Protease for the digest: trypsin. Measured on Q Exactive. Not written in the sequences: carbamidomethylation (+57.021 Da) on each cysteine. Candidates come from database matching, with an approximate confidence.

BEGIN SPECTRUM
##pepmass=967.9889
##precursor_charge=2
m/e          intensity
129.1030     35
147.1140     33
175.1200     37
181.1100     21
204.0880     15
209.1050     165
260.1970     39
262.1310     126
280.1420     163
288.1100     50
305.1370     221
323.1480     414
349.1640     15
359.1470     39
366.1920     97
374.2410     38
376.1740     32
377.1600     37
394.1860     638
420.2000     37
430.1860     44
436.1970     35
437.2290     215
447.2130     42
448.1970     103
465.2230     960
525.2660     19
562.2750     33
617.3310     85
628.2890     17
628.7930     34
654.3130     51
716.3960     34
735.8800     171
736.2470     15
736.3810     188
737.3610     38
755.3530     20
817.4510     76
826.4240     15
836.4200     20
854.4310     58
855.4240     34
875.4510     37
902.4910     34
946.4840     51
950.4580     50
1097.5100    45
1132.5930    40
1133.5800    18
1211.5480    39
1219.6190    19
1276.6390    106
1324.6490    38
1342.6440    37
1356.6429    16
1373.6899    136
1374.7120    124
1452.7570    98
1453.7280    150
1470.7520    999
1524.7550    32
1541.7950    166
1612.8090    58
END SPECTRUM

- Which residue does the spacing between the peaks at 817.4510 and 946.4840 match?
  A difference of 129.0330 is observed; it matches glutamate (E), residue mass 129.0426.

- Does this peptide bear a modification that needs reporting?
  Negative.

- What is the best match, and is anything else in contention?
    GQHAAPPGSSVETVNENLK [firm]

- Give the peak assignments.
  147.1140 → y1 +K
260.1970 → y2 +L
374.2410 → y3 +N
617.3310 → y5 +NE
716.3960 → y6 +V
817.4510 → y7 +T
946.4840 → y8 +E
1132.5930 → y10 +SV
1219.6190 → y11 +S
1276.6390 → y12 +G
1373.6899 → y13 +P
1470.7520 → y14 +P
735.8800 → y14++
1541.7950 → y15 +A
1612.8090 → y16 +A
875.4510 → y17++ +H
323.1480 → b3 +GQH
394.1860 → b4 +A
465.2230 → b5 +A
562.2750 → b6 +P
129.1030 → y1-H2O
1452.7570 → y14-H2O
1453.7280 → y14-NH3
1524.7550 → y15-NH3
305.1370 → b3-H2O
376.1740 → b4-H2O
377.1600 → b4-NH3
447.2130 → b5-H2O
448.1970 → b5-NH3
366.1920 → a4
437.2290 → a5
181.1100 → internal-HA-CO
209.1050 → internal-HA
280.1420 → internal-HAA
525.2660 → internal-PPGSSV
736.3810 → y14++ isotope